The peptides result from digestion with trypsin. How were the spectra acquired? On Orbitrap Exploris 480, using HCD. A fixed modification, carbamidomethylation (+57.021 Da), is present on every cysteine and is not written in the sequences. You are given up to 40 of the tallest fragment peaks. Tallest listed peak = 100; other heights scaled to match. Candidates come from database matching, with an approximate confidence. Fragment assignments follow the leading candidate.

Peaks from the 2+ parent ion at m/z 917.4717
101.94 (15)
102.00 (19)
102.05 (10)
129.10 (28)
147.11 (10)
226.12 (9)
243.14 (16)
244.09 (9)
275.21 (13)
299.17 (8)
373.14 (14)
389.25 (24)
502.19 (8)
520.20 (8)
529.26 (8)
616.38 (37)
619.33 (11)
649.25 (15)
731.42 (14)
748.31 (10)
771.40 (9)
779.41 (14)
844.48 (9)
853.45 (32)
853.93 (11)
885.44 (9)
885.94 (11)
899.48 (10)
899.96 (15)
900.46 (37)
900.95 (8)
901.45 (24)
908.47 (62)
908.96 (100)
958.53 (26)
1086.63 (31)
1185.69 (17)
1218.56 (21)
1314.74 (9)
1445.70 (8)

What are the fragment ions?
y_1 +K (147.11); y_2 +K (275.21); y_3 +N (389.25); y_6 +GAV (616.38); y_8 +ID (844.48); y_9 +N (958.53); y_10 +K (1086.63); y_11 +V (1185.69); y_12 +E (1314.74); y_14²⁺ +NE (779.41); b_4 (520.20); b_5 +E (649.25); b_6 +V (748.31); b_10 (1218.56); b_13 +GAV (1445.70); y_1-H2O (129.10); b_4-H2O (502.19); a_1 (102.05); prec-H2O²⁺ (908.47); prec-NH3²⁺ (908.96); internal KN (243.14); internal NE (244.09)

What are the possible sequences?
EFNEEVKNIDGAVNKK, almost certain, 99%

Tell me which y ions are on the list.
y1, y2, y3, y6, y8, y9, y10, y11, y12 and y14.